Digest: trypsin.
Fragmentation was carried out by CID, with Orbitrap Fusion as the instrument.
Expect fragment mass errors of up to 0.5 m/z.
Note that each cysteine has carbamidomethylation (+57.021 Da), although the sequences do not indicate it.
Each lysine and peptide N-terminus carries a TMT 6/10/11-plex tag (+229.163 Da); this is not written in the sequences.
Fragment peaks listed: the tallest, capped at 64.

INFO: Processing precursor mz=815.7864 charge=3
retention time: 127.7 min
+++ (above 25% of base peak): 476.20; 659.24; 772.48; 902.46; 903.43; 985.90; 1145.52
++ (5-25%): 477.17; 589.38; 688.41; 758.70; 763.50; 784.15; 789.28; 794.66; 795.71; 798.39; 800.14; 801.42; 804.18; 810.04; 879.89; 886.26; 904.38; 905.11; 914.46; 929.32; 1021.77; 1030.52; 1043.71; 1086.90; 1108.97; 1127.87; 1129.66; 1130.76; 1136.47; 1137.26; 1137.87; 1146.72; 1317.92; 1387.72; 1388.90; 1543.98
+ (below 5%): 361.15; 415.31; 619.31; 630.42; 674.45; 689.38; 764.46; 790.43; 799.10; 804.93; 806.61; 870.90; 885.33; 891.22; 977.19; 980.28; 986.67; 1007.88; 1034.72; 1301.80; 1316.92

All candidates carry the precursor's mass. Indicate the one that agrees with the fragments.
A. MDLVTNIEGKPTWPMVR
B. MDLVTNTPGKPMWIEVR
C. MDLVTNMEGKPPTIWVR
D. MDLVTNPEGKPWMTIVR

Answer D: MDLVTNPEGKPWMTIVR. Looking at matched b and y ions, we get 13 for A, 14 for B, 14 for C and 21 for D.

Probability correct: 99%
Peak labels: 659.24 y9 2+, 985.90 y15 2+, 903.43 b6, 476.20 b2, 902.46 y7, 879.89 y13 2+, 688.41 b4, 1136.47 b16 2+, 589.38 b3, 1129.66 b8, 914.46 b12 2+, 905.11 b12-H2O 2+, 477.17 b2 13C, 1086.90 b15 2+, 904.38 b6 13C, 929.32 y14 2+, 789.28 b5, 1130.76 b8 13C, 1543.98 b10, 689.38 b4 13C, 619.31 y5, 630.42 y8 2+, 361.15 b1, 790.43 b5 13C